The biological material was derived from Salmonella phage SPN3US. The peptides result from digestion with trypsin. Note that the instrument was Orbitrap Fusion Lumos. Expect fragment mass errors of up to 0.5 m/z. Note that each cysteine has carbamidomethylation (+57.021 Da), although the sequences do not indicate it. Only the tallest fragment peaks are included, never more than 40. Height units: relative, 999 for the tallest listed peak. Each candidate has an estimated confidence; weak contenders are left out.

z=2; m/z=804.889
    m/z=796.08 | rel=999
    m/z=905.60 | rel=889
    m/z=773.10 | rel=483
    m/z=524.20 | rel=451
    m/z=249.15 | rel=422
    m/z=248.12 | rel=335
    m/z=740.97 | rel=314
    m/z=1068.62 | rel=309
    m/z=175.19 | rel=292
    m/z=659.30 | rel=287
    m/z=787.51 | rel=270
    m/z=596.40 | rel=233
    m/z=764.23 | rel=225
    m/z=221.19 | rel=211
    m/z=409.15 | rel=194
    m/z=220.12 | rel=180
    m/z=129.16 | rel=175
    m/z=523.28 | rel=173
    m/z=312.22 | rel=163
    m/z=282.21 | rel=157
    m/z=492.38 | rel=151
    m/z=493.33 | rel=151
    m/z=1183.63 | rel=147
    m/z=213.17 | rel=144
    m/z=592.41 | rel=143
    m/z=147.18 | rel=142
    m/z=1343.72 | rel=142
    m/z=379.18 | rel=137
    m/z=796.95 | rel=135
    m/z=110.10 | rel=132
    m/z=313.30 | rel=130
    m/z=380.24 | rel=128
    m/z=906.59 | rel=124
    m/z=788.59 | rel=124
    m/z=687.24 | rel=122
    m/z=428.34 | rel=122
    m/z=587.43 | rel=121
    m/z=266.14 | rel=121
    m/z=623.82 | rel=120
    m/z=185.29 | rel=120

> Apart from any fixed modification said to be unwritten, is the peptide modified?
Nope.

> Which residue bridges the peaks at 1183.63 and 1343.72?
Gap of 160.09 observed, consistent with residue mass 160.03 for cysteine (C) with carbamidomethylation.

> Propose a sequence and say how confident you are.
- QHCDYPLVNHAVR (confidence 99%)

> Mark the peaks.
110.10: immonium H
175.19: y1
248.12: b2-H2O
249.15: b2-NH3
266.14: b2
409.15: b3-NH3
523.28: b4-H2O
524.20: b4-NH3
592.41: y10++
596.40: y5
687.24: b5-NH3
740.97: y12++
796.08: precursor-H2O++
905.60: y8
906.59: y8 isotope
1068.62: y9
1183.63: y10
1343.72: y11

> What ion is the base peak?
The ion observed at m/z 796.08 is precursor-H2O++. It represents the whole peptide after loss of water.